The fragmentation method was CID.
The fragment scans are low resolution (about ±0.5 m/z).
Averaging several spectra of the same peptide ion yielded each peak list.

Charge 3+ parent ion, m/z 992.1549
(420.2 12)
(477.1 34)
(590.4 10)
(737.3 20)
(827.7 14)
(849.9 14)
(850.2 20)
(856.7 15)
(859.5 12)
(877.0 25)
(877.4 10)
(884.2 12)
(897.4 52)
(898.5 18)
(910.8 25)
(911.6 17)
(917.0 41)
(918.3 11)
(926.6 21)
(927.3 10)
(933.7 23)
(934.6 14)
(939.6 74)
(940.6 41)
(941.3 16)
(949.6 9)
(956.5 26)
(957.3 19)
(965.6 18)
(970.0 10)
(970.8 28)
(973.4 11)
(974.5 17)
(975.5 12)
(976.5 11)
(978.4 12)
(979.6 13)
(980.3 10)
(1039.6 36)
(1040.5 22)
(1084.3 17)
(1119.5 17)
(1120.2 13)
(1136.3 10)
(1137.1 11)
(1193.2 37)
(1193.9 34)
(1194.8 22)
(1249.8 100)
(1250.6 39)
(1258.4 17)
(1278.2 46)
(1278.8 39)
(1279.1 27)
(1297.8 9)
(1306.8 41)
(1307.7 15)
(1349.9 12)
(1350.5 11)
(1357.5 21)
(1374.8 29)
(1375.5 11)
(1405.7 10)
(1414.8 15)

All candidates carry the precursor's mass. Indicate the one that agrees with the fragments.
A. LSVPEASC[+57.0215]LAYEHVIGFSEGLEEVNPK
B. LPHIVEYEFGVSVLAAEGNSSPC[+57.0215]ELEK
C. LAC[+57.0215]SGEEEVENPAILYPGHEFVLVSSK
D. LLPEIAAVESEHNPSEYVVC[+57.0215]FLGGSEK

Option D. A count of matched b and y ions gives 4 for A, 7 for B, 4 for C and 19 for D.

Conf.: 0.99
Fragment assignments:
| m/z | ion |
|---|---|
| 420.2 | y4 |
| 477.1 | y5 |
| 590.4 | y6 |
| 737.3 | y7 |
| 897.4 | y8 |
| 1374.8 | y25++ |
| 917.0 | y25+++ |
| 1039.6 | b19++ |
| 1119.5 | b20++ |
| 1193.2 | b21++ |
| 1249.8 | b22++ |
| 1278.2 | b23++ |
| 1306.8 | b24++ |
| 1350.5 | b25++ |
| 1414.8 | b26++ |
| 978.4 | y9-H2O |
| 1297.8 | b24-H2O++ |
| 1405.7 | b26-H2O++ |
| 898.5 | y8 isotope |